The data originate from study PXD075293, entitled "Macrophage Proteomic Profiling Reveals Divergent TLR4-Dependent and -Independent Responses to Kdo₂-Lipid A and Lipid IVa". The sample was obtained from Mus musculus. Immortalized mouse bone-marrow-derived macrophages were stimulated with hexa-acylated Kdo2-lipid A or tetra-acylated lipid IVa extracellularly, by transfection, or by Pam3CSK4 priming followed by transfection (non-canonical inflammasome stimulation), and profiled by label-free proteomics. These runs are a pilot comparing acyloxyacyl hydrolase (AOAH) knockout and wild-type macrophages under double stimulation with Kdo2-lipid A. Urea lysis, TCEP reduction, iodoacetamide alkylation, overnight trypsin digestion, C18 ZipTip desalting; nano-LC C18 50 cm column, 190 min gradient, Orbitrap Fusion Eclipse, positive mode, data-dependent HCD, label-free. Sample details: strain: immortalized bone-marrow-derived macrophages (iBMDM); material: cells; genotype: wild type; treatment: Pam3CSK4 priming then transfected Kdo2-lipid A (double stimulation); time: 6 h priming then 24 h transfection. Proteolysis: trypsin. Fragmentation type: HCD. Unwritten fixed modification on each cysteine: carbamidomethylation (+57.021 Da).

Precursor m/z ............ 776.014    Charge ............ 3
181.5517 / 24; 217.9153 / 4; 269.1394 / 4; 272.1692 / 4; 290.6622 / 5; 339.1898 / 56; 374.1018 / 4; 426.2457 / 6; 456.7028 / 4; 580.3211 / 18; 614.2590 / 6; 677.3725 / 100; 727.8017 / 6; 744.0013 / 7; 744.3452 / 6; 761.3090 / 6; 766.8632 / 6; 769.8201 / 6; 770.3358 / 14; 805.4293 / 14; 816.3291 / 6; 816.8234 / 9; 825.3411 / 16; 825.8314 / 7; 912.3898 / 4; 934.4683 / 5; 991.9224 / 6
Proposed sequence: QSKPEDSASAEDM[Oxidation]EQPPGPGPR
Reliability: highly likely
Next best: nothing close
PTMs: oxidation on M13
Molecular formula: C94H148N28O39S
Monoisotopic mass: 2325.0179 Da
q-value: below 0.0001
Species: Mus musculus
Order taken from the database: Q1-K3, P4-M13, P17-G18, P19-G20, P21-R22
Fragment ions:
mz,ion
677.3725,y7
339.1898,y7++
580.3211,y6
825.3411,b15++
770.3358,precursor-NH3+++
805.4293,y8
816.8234,b15-NH3++
614.2590,b12-H2O++
816.3291,b15-H2O++
426.2457,y4
761.3090,b14++
991.9224,y19++
290.6622,y6++
934.4683,y9
456.7028,b9-H2O++
272.1692,y2